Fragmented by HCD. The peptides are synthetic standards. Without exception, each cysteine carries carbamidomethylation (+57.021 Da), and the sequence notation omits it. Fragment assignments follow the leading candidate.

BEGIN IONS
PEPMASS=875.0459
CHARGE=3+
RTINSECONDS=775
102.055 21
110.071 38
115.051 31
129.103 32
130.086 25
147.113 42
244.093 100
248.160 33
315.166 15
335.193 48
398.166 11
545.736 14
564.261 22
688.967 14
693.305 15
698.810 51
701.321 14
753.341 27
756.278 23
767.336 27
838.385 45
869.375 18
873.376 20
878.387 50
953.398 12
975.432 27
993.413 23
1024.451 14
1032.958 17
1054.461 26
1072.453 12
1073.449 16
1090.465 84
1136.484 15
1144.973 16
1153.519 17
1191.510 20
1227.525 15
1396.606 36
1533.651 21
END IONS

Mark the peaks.
147.113 y(1)+ +K; 248.160 y(2)+ +T; 335.193 y(3)+ +S; 564.261 y(5)+ +ND; 693.305 y(6)+ +E; 878.387 y(8)+ +GQ; 993.413 y(9)+ +D; 1090.465 y(10)+ +P; 545.736 y(10)++; 1227.525 y(11)+ +H; 1032.958 y(18)++; 115.051 b(2)+ +GG; 244.093 b(3)+ +E; 1153.519 b(11)+; 1396.606 b(13)+ +QD; 698.810 b(13)++; 767.336 b(14)++ +H; 873.376 b(16)++ +PD; 1144.973 b(21)++; 129.103 y(1)-H2O+; 130.086 y(1)-NH3+; 1072.453 y(10)-H2O+; 1073.449 y(10)-NH3+; 869.375 parent-NH3+++; 398.166 int. PDGQ; 102.055 immonium E; 110.071 immonium H

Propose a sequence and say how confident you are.
1. GGEVTDHSVRDQDHPDGQENDSTK (prob. 0.99)